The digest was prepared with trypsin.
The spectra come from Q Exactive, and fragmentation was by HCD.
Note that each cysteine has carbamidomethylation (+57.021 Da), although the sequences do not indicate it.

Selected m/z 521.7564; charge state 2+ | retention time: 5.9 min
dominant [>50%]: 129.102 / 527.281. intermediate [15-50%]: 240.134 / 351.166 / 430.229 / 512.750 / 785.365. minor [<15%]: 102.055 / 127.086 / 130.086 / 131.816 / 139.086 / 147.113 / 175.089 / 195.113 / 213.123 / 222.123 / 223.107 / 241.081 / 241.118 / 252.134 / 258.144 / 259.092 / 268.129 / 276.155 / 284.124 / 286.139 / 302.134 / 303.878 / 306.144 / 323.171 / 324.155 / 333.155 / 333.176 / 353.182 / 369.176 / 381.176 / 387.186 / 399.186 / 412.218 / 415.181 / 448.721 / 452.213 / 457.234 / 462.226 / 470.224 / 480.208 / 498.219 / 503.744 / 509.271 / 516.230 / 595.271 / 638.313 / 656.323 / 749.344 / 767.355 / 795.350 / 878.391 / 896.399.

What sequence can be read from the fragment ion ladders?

At charge 2+, a precursor m/z of 521.7564 gives a neutral mass of 1041.498 Da.

The y series goes from the C-terminus, and its starting value is water plus a proton (19.018):
y1 147.113: +128.095 = K
y2 276.155: +129.042 = E
y3 333.176: +57.021 = G
y4 430.229: +97.053 = P
y5 527.281: +97.052 = P
y6 656.323: +129.042 = E
y7 785.365: +129.042 = E
Remaining mass between the last y ion and MH+: 257.14 = a gap that fits E + K, or R + T (order open)

b ladder, starting at 1.007 for a proton, read from the N-terminus:
b2 258.144: +257.137 = a gap that fits E + K, or R + T (order open)
b3 387.186: +129.042 = E
b4 516.230: +129.044 = E
b(n) 767.355: +251.125 = a gap (residues unknown)
b(n) 896.399: +129.044 = E
Remainder from the last b ion to MH+ minus water: 128.10 = K

Putting the steps together: <257.137>EEPPGEK. This is not a full sequence.

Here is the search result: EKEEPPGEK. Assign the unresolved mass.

The gap of 257.137 is EK, calculated 257.138.
Calculated mass 1041.498 Da; observed 1041.498 Da.

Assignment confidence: 99%
Fragment annotation: 102.055 -> a1; 129.102 -> y1-18; 130.086 -> y1-17; 147.113 -> y1; 195.113 -> int PP; 240.134 -> b2-18; 241.081 -> int EE-18; 241.118 -> b2-17; 252.134 -> int PPG; 258.144 -> b2; 259.092 -> int EE; 276.155 -> y2; 284.124 -> int PGE; 306.144 -> int EPP-18; 324.155 -> int EPP; 333.176 -> y3; 369.176 -> b3-18; 381.176 -> int EPPG; 387.186 -> b3; 412.218 -> y4-18; 430.229 -> y4; 448.721 -> y8-17^2+; 457.234 -> y8^2+; 498.219 -> b4-18; 509.271 -> y5-18; 512.750 -> parent-18^2+; 516.230 -> b4; 527.281 -> y5; 595.271 -> b5-18; 638.313 -> y6-18; 656.323 -> y6; 749.344 -> b7-18; 767.355 -> b7; 785.365 -> y7; 878.391 -> b8-18; 896.399 -> b8